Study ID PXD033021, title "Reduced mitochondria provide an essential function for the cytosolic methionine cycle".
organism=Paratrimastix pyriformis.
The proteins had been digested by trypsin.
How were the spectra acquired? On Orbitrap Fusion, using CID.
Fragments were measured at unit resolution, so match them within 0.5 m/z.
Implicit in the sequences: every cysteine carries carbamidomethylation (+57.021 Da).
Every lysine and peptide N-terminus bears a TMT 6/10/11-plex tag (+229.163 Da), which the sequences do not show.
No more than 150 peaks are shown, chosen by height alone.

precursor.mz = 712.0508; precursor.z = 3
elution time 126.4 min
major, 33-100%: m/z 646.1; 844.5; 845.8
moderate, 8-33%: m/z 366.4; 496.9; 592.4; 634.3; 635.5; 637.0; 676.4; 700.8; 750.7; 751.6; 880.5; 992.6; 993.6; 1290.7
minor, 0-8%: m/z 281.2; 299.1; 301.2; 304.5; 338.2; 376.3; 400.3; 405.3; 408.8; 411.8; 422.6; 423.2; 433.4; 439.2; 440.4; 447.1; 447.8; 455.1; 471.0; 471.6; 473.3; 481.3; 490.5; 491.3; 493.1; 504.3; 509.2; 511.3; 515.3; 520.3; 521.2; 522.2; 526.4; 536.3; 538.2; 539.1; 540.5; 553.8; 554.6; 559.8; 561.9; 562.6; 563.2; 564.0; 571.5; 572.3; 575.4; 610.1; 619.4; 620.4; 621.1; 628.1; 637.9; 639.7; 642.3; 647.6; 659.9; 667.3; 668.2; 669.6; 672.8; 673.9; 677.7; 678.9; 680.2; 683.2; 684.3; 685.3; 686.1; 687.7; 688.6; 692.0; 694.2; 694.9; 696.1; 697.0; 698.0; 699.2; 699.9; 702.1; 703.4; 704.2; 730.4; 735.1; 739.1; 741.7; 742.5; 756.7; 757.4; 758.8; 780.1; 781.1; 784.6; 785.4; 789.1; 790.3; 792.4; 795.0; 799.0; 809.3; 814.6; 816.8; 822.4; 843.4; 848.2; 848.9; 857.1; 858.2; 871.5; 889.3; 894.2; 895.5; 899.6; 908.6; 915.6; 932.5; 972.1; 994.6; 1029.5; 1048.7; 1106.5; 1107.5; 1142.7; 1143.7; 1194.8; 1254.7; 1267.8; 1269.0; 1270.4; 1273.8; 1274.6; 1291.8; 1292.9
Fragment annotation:
y3+ +TYR 439.2
y5+ +EV 667.3
y7+ +DL 895.5
y8+ +P 992.6
y8++ 496.9
y9+ +N 1106.5
y9++ 553.8
y11+ +PS 1290.7
y11++ 646.1
y13++ +PL 750.7
b4+ 634.3
b5++ +P 366.4
b6+ +L 844.5
b9+ +PSN 1142.7
y11-H2O++ 637.0
y15-NH3++ or y15-H2O++ 880.5
y3+ iso1 440.4
b4+ iso1 635.5
y8+ iso1 993.6
y9+ iso1 1107.5
b9+ iso1 1143.7
y11+ iso1 1291.8
Leading candidate: AGYIPLPSNPDLEVTYR (high)
Modified residues: only the fixed ones; Backbone bonds with an ion: 8 of 16; Source protein: Transmembrane amino acid transporter (PAPYR_2274, A0ABQ8UQY4); Location: 417-433; Observed mass: 2133.131 Da; Residues the ladder does not order: A1-I4, P7-S8, D11-L12, E13-V14, T15-R17